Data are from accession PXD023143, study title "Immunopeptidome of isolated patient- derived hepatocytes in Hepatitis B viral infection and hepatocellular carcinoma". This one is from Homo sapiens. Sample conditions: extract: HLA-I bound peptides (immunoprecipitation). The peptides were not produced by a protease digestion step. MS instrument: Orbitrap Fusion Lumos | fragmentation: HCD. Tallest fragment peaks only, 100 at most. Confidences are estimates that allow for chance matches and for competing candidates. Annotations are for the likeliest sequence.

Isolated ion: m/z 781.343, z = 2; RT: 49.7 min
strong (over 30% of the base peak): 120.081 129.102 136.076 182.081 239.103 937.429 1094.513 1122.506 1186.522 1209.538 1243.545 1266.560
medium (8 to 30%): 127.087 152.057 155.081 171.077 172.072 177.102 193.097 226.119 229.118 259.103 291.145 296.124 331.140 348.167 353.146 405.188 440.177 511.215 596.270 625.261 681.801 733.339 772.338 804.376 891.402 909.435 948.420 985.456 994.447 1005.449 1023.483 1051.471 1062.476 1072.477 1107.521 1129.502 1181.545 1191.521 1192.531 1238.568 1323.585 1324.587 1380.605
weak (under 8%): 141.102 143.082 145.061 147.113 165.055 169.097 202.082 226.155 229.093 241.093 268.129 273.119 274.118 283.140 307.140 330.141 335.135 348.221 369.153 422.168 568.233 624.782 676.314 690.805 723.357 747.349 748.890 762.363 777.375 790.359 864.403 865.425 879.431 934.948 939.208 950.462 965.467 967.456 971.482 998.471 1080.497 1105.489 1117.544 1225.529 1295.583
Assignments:
- 182.08: y1 +Y
- 239.10: y2 +G
- 296.12: y3 +G
- 353.15: y4 +G
- 440.18: y5 +S
- 511.22: y6 +A
- 568.23: y7 +G
- 625.26: y8 +G
- 985.46: y11 +RGF
- 1072.48: y12 +S
- 1129.50: y13 +G
- 1186.52: y14 +G
- 1243.55: y15 +G
- 172.07: b3 +GGG
- 733.34: b9
- 790.36: b10 +G
- 937.43: b11 +F
- 994.45: b12 +G
- 1051.47: b13 +G
- 1122.51: b14 +A
- 1209.54: b15 +S
- 1266.56: b16 +G
- 1323.59: b17 +G
- 1380.61: b18 +G
- 690.81: b18 2+
- 335.14: y4-H2O
- 422.17: y5-H2O
- 1225.53: y15-H2O
- 1105.49: b14-NH3
- 1191.52: b15-H2O
- 596.27: b15-H2O 2+
- 624.78: b16-H2O 2+
- 681.80: b18-H2O 2+
- 762.36: a10
- 909.44: a11
- 1094.51: a14
- 1181.55: a15
- 1238.57: a16
- 1295.58: a17
- 145.06: int. GS
- 202.08: int. GGS
- 259.10: int. GGGS
- 273.12: int. GGAS
- 120.08: immonium F
- 136.08: immonium Y
- 1192.53: b15-H2O iso1
- 1324.59: b17 iso1
Peptide call: GGGFGGGSRGFGGASGGGY
P(correct): 99%
Modifications: none
Molecular formula: C66H92N22O23
Matched intensity: 67%
Bonds covered: 16 of 18
Organism: Homo sapiens
Order taken from the database: none